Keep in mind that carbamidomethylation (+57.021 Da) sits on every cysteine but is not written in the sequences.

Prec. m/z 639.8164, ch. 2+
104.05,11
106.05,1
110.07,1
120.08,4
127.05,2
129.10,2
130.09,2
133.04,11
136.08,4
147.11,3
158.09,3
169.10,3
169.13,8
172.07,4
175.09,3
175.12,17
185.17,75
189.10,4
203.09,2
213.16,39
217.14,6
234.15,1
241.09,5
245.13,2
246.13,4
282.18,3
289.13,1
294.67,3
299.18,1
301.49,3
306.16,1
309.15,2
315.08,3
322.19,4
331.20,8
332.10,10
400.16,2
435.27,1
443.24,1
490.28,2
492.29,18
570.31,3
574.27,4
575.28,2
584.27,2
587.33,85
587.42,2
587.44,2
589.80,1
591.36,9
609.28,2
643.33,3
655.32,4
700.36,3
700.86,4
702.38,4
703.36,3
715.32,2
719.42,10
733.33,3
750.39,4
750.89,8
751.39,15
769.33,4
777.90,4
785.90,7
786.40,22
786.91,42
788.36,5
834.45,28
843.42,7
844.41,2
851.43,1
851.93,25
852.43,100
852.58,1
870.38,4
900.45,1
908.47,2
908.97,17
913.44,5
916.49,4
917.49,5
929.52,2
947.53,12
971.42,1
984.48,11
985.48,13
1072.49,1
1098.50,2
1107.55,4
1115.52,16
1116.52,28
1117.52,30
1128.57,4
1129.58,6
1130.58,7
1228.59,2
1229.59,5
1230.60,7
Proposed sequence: GNCLDQVGLFR
Probability: 90%
Other candidates: n/a
Modified residues: only the fixed ones
Precursor error: -0.3 ppm
Explained intensity: 16%
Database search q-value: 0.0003
Protein: StAR-related lipid transfer protein 13 (STARD13, A0A8V0XVV2)
Position in protein: 985-995
Observed mass: 1277.618 Da
Order taken from the database: G1-N2
Labelled peaks: 120.08 (immonium F) | 133.04 (immonium C(cam)) | 158.09 (y1-NH3) | 172.07 (b2) | 175.12 (y1) | 315.08 (b3-NH3) | 322.19 (y2) | 332.10 (b3) | 435.27 (y3) | 492.29 (y4) | 591.36 (y5) | 719.42 (y6) | 769.33 (b7-H2O) | 834.45 (y7) | 929.52 (y8-H2O) | 947.53 (y8) | 1107.55 (y9)

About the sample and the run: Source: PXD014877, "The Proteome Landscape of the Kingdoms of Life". Recorded for this sample: organism: Gallus gallus; fraction: high-pH fraction 7. Proteolysis: trypsin. The measurements used Q Exactive as the mass spectrometer and HCD for fragmentation.